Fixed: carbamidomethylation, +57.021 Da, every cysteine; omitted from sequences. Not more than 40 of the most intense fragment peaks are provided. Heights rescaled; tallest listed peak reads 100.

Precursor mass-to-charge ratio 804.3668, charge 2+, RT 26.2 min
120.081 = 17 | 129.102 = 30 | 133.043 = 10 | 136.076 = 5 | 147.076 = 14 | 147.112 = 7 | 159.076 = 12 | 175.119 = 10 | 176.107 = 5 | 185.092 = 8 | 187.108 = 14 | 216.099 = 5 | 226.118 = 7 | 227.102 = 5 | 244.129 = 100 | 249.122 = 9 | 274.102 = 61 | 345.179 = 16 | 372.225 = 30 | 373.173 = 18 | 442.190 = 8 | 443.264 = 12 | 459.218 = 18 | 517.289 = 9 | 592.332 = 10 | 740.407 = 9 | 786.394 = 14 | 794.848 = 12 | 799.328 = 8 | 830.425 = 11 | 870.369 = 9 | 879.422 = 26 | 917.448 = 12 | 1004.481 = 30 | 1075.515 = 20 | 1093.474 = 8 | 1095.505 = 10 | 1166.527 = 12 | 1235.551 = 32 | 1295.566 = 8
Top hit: SADVCASSCNLAKPQ
How sure: high, 90%
Backbone bonds with an ion: 11 of 14
Interpreted peaks:
244.129	y2
274.102	b3
1235.551	y11
372.225	y3
1004.481	y9
1075.515	y10
373.173	b4
345.179	a4
147.076	y1
443.264	y4
917.448	y8
159.076	b2
830.425	y7
133.043	C(cam) immonium
226.118	y2-H2O
227.102	y2-NH3

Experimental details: Digestion: trypsin. Dissociation method: HCD.